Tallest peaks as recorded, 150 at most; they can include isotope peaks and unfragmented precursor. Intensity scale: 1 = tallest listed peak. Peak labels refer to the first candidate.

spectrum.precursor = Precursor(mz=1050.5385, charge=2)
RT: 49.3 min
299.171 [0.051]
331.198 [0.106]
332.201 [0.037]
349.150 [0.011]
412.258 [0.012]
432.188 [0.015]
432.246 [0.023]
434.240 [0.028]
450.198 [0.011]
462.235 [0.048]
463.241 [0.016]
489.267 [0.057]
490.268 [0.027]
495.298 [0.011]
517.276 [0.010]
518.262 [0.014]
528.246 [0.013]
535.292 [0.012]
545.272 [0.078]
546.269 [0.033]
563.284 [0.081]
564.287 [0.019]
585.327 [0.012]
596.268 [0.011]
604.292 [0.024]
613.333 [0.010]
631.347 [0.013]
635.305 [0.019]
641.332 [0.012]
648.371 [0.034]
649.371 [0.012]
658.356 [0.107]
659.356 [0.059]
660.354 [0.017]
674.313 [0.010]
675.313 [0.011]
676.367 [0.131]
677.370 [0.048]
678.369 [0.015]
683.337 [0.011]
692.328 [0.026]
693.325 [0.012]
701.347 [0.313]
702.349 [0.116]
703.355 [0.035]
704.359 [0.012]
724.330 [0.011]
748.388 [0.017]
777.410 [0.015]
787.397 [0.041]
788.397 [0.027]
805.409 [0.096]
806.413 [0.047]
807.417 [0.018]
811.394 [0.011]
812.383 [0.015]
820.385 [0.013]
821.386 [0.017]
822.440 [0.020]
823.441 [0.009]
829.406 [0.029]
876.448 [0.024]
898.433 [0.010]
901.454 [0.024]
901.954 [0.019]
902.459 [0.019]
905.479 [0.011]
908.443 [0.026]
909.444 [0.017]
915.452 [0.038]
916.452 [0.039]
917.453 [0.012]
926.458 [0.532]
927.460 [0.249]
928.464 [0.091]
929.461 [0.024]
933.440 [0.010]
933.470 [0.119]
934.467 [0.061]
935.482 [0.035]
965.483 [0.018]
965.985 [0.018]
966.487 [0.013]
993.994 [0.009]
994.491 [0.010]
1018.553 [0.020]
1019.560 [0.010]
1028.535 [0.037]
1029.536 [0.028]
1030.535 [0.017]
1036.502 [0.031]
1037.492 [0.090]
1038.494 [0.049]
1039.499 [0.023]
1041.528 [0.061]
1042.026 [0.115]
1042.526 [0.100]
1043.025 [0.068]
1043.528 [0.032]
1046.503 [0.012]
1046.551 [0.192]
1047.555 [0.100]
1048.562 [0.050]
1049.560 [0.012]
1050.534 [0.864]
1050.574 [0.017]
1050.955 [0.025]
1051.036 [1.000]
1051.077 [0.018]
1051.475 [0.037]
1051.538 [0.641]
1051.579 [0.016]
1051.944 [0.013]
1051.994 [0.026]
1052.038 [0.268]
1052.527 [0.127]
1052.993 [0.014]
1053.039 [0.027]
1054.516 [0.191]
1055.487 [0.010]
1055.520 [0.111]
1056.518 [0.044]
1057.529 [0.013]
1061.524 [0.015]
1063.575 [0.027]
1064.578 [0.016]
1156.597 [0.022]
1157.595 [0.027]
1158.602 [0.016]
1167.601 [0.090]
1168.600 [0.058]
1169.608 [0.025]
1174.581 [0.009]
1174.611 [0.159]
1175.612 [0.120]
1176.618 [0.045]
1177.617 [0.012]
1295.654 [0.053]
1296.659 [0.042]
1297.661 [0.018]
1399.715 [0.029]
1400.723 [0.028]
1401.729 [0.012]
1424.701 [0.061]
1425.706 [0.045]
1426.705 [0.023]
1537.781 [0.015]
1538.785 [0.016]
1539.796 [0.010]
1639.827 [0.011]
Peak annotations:
- parent(2+)+i, 1051.036
- parent(2+), 1050.534
- parent(2+)+2i, 1051.538
- y9, 926.458
- y7, 701.347
- y9+i, 927.460
- b9, 1046.551
- y10, 1054.516
- b10, 1174.611
- b6, 676.367
- b10+i, 1175.612
- b8, 933.470
- y7+i, 702.349
- parent-NH3(2+), 1042.026
- y10+i, 1055.520
- b6-H2O, 658.356
- y3, 331.198
- b9+i, 1047.555
- parent-NH3(2+)+i, 1042.526
- b7, 805.409
- y9+2i, 928.464
- y11, 1167.601
- y10-NH3, 1037.492
- b5, 563.284
- b5-H2O, 545.272
- parent-NH3(2+)+2i, 1043.025
- b8+i, 934.467
- parent-H2O(2+), 1041.528
- y13, 1424.701
- b6-H2O+i, 659.356
- y11+i, 1168.600
- y5, 489.267
- y12, 1295.654
- b3, 299.171
- b9+2i, 1048.562
- y10-NH3+i, 1038.494
- b6+i, 677.370
- b4, 462.235
- b7+i, 806.413
- y13+i, 1425.706
- b10+2i, 1176.618
- y10+2i, 1056.518
- y12+i, 1296.659
- b7-H2O, 787.397
- b8-H2O+i, 916.452
- b8-H2O, 915.452
- b9-H2O, 1028.535
- y3+i, 332.201
- y7+2i, 703.355
- a6, 648.371
- parent-NH3(2+)+3i, 1043.528
- y10-H2O, 1036.502
- b12, 1399.715
- y8, 829.406
- a4, 434.240
- b12+i, 1400.723
- b9-H2O+i, 1029.536
- y5+i, 490.268
- b7-H2O+i, 788.397
- b10-NH3, 1157.595
- y9-H2O, 908.443
- y11+2i, 1169.608
- y16(2+), 901.454
- y9+3i, 929.461
- y6, 604.292
- y4, 432.246
- y10-NH3+2i, 1039.499
- y13+2i, 1426.705
- b10-H2O, 1156.597
- a9, 1018.553
- y16(2+)+i, 901.954
- b5+i, 564.287
- y16(2+)+2i, 902.459
- y12+2i, 1297.661
- y17(2+)+i, 965.985
- y17(2+), 965.483
- b7+2i, 807.417
- b9-H2O+2i, 1030.535
- y9-H2O+i, 909.444
- b6-H2O+2i, 660.354
- y14+i, 1538.785
- b4+i, 463.241
- b10-NH3+i, 1158.602
- b6+2i, 678.369
- a7, 777.410
- y14, 1537.781
- y8-NH3, 812.383
- y10+3i, 1057.529
- y17(2+)+2i, 966.487
- a6+i, 649.371
- b12+2i, 1401.729
- b10+3i, 1177.617
- b9+3i, 1049.560
- b8-H2O+2i, 917.453
- a5, 535.292
- y7+3i, 704.359
- int. PQPDGT, 596.268
- int. GQY, 349.150
- int. GQYT, 450.198
- a8, 905.479
- y7-H2O, 683.337
- y8-H2O, 811.394
- y14+2i, 1539.796
- a9+i, 1019.560
- y18(2+)+i, 994.491
- y18(2+), 993.994
Match: IGQYTIEQIQPQPDGTPSK 0.99
Modifications: none | Elemental formula: C92H146N24O32 | Explained intensity: 88% | Bonds covered: 16 of 18 | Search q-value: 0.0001 | Measured neutral mass: 2099.062 Da | Stretches of unproven order: P17-K19

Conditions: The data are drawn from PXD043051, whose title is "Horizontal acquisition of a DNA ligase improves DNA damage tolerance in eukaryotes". Source species: Adineta vaga. Sample conditions: material: whole animal soluble protein extract. The digest was prepared with trypsin. MS instrument: timsTOF Pro.